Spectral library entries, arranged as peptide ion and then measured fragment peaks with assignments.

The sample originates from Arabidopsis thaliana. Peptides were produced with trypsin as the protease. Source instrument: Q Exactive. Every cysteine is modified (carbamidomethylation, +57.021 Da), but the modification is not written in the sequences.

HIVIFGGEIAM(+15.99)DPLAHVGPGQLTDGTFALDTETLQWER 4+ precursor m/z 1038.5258
120.082:0.71 = F immonium
175.120:0.42 = y1
217.083:0.14 = int(TD)
219.114:0.10 = int(FA)
223.156:0.56 = a2
251.151:0.65 = b2
304.163:0.33 = y2
332.209:0.30 = b3-H2O
334.108:0.11 = int(AM(+15.99)D)
350.220:0.42 = b3
357.140:0.11
463.305:0.39 = b4
483.777:0.11 = b9^2+
490.243:0.75 = y3
519.298:0.11 = b10^2+
601.279:0.10 = y4-NH3
610.375:0.27 = b5
618.303:0.77 = y4
667.397:0.11 = b6
731.388:0.39 = y5
832.436:0.66 = y6
853.461:0.54 = b8
859.446:0.11 = b16^2+
908.979:0.15 = b17^2+
937.492:0.32 = b18^2+
961.479:0.38 = y7
966.545:0.33 = b9
1062.528:0.63 = y8
1078.558:0.31 = b21^2+
1135.105:0.21 = b22^2+
1159.546:0.19 = y9-H2O
1177.556:1.00 = y9
1186.622:0.14
1243.143:0.10 = b24^2+
1272.637:0.15 = y10-H2O
1290.642:0.60 = y10
1299.649:0.29 = b12
1313.165:0.18 = b26-H2O^2+
1361.677:0.44 = y11
1508.749:0.16 = y12
Assignment confidence: high, 99%